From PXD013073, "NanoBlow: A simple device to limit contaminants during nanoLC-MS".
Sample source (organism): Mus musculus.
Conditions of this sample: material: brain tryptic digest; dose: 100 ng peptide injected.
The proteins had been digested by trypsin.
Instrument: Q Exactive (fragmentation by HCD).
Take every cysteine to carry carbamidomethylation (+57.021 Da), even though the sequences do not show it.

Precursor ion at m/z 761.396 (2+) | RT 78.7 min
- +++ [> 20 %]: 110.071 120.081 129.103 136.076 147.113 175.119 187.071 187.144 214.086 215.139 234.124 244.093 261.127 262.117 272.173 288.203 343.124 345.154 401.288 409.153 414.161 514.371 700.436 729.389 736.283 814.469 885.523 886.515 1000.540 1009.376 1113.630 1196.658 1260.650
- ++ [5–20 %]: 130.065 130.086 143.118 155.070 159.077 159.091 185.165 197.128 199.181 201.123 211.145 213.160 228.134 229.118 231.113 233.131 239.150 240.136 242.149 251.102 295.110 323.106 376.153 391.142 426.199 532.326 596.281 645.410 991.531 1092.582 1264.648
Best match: NFM(+15.99)LDANGELLIR
Certainty: 0.99
Calculated mass: 1520.7657 Da
Matched intensity: 43%
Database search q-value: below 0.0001
Taxon: Mus musculus
Precursor neutral mass: 1520.777 Da
Stretches of unproven order: N1-F2, G8-E9
Ion assignments:
y_1 175.119
y_2 288.203
y_3 401.288
y_4 514.371
y_6 700.436
y_7 814.469
y_8 885.523
y_9 1000.540
y_10 1113.630
y_11 1260.650
b_2 262.117
b_3 409.153
y_11-CH4SO 1196.658
b_3-CH4SO 345.154
b_3-H2O 391.142
a_2 234.124
p-CH4SO^2 729.389
internal M(+15.99)LD 376.153
imm F 120.081